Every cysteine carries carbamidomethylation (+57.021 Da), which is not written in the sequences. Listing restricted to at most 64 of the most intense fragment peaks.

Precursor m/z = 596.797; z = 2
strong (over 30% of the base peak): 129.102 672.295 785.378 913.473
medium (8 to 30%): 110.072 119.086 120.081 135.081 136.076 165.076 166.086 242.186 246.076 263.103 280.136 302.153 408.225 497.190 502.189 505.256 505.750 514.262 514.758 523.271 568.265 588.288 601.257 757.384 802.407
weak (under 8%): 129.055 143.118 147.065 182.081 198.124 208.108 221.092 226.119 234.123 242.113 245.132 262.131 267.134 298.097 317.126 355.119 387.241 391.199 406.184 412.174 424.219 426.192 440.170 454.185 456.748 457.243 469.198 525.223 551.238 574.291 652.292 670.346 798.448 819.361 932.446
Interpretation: DRDDVALKNF
Probability correct: 90%
PTMs: none
Explained intensity: 42%
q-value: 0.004
Protein's organism: Homo sapiens
Order not shown by the fragments: D1-D4
Interpreted peaks: 785.378 is b7+, 913.473 is b8+, 672.295 is b6+, 120.081 is F immonium, 514.262 is b9++, 166.086 is y1+, 757.384 is a7+, 263.103 is y2-NH3+, 505.750 is b9-NH3++, 588.288 is precursor-NH3++, 502.189 is b4+, 408.225 is y3+, 505.256 is b9-H2O++, 601.257 is b5+, 391.199 is y3-NH3+, 457.243 is b8++

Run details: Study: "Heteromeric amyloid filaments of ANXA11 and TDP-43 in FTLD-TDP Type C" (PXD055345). Species sampled: Homo sapiens. Conditions of this sample: material: prefrontal cortex, sarkosyl-insoluble filament extract; clinical group: FTLD-TDP type C; extract: sarkosyl-insoluble, chymotrypsin digest; fraction: 3. Digest: chymotrypsin. The spectra come from Q Exactive Plus, and fragmentation was by HCD.